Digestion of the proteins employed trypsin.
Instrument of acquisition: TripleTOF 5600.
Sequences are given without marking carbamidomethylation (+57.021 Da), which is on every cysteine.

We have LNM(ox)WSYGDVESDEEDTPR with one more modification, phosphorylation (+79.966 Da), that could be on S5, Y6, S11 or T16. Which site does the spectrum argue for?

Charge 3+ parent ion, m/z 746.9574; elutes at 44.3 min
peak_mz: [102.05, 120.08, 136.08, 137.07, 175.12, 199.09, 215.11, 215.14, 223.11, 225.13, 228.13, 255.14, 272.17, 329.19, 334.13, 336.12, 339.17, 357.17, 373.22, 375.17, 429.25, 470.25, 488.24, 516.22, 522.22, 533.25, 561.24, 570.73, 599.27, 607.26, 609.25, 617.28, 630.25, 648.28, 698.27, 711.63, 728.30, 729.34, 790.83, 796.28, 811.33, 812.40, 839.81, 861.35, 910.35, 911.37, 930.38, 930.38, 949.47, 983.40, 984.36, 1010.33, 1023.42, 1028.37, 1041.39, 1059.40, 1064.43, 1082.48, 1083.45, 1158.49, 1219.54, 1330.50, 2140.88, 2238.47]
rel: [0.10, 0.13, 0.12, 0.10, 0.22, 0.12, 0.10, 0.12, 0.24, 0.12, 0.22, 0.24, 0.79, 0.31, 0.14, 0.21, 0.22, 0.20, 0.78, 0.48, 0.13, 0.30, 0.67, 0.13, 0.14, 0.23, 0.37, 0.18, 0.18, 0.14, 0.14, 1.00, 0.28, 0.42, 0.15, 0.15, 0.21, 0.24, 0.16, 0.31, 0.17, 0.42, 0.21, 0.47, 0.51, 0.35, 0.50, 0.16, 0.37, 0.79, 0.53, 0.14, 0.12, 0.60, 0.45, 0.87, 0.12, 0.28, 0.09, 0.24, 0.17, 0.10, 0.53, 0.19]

b8 at 983.40, y8 at 1028.37 and b9 at 1082.48 can be matched with the modification on S11, but not with it on Y6. Fits S11, not T16: y3 at 373.22, y4 at 488.24 and y5 at 617.28. The modification must be on S11, not on S5, to fit b5 at 648.28, b8 at 983.40 and y8 at 1028.37. The residue carrying it is S11: LNM(ox)WSYGDVES(ph)DEEDTPR.

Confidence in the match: 0.99
Assignments: y1 175.12, y2 272.17, y3 373.22, y4 488.24, y5 617.28, y7 861.35, y8 1028.37, y13++ 796.28, y14++ 839.81, b2 228.13, b3 375.17, b4 561.24, b5 648.28, b6 811.33, b8 983.40, b9 1082.48, y2-NH3 255.14, y5-H2O 599.27, y6-H2O 728.30, y8-H3PO4 930.38, y8-H2O 1010.33, y9-H3PO4 1059.40, y10-H3PO4 1158.49, y14-H3PO4++ 790.83, b9-H2O 1064.43, a4 533.25, imm. E 102.05